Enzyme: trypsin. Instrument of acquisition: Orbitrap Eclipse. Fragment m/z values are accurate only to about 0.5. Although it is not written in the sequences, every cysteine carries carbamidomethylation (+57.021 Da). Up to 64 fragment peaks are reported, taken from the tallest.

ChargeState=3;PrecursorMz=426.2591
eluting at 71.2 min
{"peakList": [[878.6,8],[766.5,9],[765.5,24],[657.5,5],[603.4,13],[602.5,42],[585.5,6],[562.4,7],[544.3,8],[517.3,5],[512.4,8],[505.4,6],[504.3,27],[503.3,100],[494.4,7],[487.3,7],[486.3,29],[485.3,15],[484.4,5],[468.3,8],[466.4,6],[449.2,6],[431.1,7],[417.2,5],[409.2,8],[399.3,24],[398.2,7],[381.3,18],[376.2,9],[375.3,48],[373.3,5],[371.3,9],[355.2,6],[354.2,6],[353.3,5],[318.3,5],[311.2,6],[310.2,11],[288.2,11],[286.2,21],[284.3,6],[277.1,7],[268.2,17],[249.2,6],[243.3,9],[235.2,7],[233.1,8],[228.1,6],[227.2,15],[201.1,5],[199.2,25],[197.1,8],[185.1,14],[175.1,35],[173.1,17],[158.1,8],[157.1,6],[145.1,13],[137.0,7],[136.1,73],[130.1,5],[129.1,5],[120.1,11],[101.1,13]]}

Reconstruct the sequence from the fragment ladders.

Precursor m/z 426.2591, charge 3+, neutral mass 1275.755 Da.

y series, read from the C-terminus, beginning at water plus a proton (19.018):
y1 175.1: +156.1 = R
y2 288.2: +113.1 = L/I
y3 375.3: +87.1 = S
y4 503.3: +128.0 = K/Q
y5 602.5: +99.2 = V
y6 765.5: +163.0 = Y
y7 878.6: +113.1 = L/I
Delta mass, final y ion to intact peptide (MH+): 398.2 = a gap that this step does not resolve

We read the b series from the N-terminus, starting from a proton (1.007):
b2 227.2: +226.2 = a gap that fits E + P, or L/I + L/I (order open)
b4 399.3: +172.1 = a gap that fits A + T, or D + G (order open)
b5 512.4: +113.1 = L/I

Together the steps give [gap 226.2][gap 172.1]LYV(K/Q)SLR, with each open stretch written as its mass. Read L as L or I.

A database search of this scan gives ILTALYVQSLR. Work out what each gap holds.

The gap of 226.2 is IL, calculated 226.168.
The gap of 172.1 is TA, calculated 172.085.
Its calculated mass is 1275.755 Da, and the precursor gives 1275.755.

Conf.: 0.99
Peak assignments:
| m/z | ion |
|---|---|
| 175.1 | y1 |
| 288.2 | y2 |
| 375.3 | y3 |
| 503.3 | y4 |
| 602.5 | y5 |
| 765.5 | y6 |
| 878.6 | y7 |
| 227.2 | b2 |
| 399.3 | b4 |
| 512.4 | b5 |
| 158.1 | y1-NH3 |
| 485.3 | y4-H2O |
| 310.2 | b3-H2O |
| 381.3 | b4-H2O |
| 494.4 | b5-H2O |
| 657.5 | b6-H2O |
| 199.2 | a2 |
| 371.3 | a4 |
| 486.3 | y4-NH3 or b9-H2O++ |
| 136.1 | imm Y |
| 376.2 | y3 isotope |
| 504.3 | y4 isotope |
| 603.4 | y5 isotope |
| 766.5 | y6 isotope |